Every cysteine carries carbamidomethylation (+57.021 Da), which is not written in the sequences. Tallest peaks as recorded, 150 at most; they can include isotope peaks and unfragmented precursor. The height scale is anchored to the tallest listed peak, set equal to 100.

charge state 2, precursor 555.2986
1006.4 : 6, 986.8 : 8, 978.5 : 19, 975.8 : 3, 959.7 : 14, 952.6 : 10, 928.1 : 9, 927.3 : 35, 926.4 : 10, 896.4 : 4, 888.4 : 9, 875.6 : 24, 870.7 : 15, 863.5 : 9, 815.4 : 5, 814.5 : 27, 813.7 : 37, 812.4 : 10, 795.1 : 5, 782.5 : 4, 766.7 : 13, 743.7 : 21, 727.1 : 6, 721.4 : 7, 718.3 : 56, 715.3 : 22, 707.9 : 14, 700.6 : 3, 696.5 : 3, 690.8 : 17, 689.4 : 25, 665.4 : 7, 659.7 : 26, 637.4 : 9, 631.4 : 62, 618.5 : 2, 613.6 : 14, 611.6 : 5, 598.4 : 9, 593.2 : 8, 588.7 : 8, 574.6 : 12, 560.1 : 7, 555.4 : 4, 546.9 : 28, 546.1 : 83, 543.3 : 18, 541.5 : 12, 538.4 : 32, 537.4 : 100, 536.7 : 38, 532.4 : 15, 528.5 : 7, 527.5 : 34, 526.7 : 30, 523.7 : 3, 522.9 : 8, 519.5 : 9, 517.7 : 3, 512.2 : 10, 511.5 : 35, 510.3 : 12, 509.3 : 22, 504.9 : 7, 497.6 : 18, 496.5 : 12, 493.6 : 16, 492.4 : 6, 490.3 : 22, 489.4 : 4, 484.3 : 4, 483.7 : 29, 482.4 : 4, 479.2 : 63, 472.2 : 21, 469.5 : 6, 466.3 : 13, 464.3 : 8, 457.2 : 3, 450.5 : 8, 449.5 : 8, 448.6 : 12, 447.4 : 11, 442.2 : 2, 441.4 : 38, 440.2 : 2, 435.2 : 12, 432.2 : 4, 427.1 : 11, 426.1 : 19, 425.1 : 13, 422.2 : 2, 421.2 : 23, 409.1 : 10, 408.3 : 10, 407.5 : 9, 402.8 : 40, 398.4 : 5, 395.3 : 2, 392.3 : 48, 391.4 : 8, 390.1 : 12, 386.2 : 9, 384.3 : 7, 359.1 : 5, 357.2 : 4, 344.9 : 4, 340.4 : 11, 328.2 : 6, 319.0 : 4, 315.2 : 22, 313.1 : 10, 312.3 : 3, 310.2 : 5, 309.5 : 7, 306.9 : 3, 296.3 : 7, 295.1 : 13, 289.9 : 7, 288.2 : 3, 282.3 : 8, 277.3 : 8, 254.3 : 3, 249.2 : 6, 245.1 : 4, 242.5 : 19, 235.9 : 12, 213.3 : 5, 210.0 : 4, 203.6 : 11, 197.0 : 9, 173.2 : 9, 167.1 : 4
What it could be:
#1 LYGSPISPYI [99%]
Modifications: none
Molecular formula: C54H80N10O15
Share of listed intensity explained: 21%
Bond coverage: 5 of 9
Precursor neutral mass: 1108.583 Da
Peaks accounted for: {"546.1": "parent-H2O++", "479.2": "y4", "631.4": "b6", "718.3": "b7", "392.3": "y3", "689.4": "y6", "421.2": "b4", "978.5": "b9", "295.1": "y2", "249.2": "a2", "422.2": "b4 iso1"}

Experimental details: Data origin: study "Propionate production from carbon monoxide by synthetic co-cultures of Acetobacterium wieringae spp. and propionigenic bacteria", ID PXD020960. The study's record names Acetobacterium wieringae and Anaerotignum neopropionicum DSM 3847. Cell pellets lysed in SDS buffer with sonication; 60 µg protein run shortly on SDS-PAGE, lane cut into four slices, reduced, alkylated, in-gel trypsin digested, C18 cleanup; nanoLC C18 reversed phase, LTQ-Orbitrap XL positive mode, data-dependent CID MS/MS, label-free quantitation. Conditions of this sample: strain: Acetobacterium wieringae strain JM + Anaerotignum neopropionicum DSM 3847; material: cell pellet; treatment: carbon monoxide with 20 mM acetate; medium: basal medium with 1 mM formate, 0.1 g/L yeast extract, 20 mM acetate, CO/N2/CO2 (50:30:20) headspace; time: day 15; extract: SDS lysate, in-gel trypsin digest; fraction: gel slice 3. The peptides come from proteins digested with trypsin. Acquired with CID fragmentation. Low-resolution MS/MS; allow 0.5 m/z on fragment masses.